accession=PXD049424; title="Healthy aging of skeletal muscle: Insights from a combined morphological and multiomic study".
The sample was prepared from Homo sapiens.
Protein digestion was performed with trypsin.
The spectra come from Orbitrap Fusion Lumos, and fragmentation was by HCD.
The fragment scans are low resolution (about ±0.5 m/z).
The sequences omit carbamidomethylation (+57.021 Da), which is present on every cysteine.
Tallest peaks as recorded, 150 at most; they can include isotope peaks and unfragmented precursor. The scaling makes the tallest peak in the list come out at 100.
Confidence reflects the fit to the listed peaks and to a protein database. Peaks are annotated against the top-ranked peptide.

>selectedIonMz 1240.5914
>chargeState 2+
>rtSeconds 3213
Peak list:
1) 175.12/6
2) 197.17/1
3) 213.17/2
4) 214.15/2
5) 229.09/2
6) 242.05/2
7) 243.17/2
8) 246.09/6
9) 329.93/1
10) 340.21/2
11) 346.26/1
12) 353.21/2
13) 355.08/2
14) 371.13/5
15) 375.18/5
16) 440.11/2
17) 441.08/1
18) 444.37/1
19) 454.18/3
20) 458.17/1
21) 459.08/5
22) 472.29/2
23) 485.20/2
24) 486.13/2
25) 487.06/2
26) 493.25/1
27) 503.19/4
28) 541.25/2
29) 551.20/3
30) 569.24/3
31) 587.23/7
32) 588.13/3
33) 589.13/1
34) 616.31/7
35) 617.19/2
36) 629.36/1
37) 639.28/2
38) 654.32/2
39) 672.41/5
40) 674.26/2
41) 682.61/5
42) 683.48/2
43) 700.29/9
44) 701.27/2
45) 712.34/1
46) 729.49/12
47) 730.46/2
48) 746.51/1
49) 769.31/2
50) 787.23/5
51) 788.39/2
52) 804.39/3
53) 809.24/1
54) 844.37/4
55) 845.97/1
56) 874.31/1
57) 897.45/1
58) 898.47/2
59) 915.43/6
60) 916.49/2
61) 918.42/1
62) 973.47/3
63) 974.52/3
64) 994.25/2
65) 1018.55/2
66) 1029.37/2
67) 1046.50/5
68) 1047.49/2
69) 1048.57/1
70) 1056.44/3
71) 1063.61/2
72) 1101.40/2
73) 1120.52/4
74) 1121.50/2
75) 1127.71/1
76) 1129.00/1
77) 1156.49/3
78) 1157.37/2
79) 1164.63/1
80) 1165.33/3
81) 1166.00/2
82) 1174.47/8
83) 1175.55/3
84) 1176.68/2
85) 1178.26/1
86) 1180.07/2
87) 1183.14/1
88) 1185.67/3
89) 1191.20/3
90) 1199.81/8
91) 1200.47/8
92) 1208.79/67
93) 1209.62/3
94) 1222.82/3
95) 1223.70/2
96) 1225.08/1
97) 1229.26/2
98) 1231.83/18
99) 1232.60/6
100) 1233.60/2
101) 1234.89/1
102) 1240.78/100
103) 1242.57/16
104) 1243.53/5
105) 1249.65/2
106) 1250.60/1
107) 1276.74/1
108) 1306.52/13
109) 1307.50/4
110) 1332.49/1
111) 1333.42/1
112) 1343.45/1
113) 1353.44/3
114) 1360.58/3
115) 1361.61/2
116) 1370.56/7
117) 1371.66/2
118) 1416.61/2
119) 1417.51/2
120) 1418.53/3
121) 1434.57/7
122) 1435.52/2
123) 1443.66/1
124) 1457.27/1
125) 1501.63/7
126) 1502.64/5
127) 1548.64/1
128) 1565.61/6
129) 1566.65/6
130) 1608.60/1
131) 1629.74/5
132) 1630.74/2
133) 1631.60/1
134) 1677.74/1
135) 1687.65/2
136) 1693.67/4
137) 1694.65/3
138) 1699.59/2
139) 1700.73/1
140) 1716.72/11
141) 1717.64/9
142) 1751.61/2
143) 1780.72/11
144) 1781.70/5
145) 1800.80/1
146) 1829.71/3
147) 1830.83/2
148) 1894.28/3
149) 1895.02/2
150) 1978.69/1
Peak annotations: 175.12 -> y1+; 229.09 -> y2-NH3+; 242.05 -> b2+; 246.09 -> y2+; 353.21 -> b3-H2O+; 371.13 -> b3+; 375.18 -> y3+; 454.18 -> b4-H2O+; 472.29 -> b4+; 485.20 -> y4-H2O+; 503.19 -> y4+; 569.24 -> b5-H2O+; 587.23 -> b5+; 588.13 -> b5+ isotope; 616.31 -> y5+; 617.19 -> y5+ isotope; 672.41 -> a6+; 700.29 -> b6+; 701.27 -> b6+ isotope; 729.49 -> y6+; 730.46 -> y6+ isotope; 769.31 -> b7-H2O+; 787.23 -> b7+; 788.39 -> b7+ isotope; 844.37 -> y7+; 897.45 -> b8-H2O+; 898.47 -> b8-NH3+; 915.43 -> b8+; 916.49 -> b8+ isotope; 973.47 -> y8+; 1018.55 -> a9+; 1029.37 -> b9-NH3+; 1046.50 -> b9+; 1047.49 -> b9+ isotope; 1120.52 -> y9+; 1121.50 -> y9+ isotope; 1156.49 -> b10-H2O+; 1157.37 -> b10-H2O+ isotope; 1174.47 -> b10+; 1175.55 -> b10+ isotope; 1231.83 -> precursor-H2O++; 1249.65 -> y10+; 1250.60 -> y10+ isotope; 1306.52 -> y11+; 1307.50 -> y11+ isotope; 1360.58 -> b12+; 1361.61 -> b12+ isotope; 1416.61 -> y12-H2O+; 1417.51 -> y12-NH3+; 1434.57 -> y12+; 1435.52 -> y12+ isotope; 1565.61 -> y13+; 1566.65 -> y13+ isotope; 1693.67 -> y14+; 1694.65 -> y14+ isotope; 1751.61 -> b15+; 1780.72 -> y15+; 1781.70 -> y15+ isotope
Best candidate: KLETDISQMQGEM(+15.99)EDILQEAR [secure, 99%]
Theoretical neutral mass: 2479.1571 Da; Precursor mass error: +4.5 ppm; Explained intensity: 38%; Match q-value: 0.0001; Protein: Myosin-2 (MYH2, Q9UKX2); Protein positions: 1735-1755; Observed mass: 2479.168 Da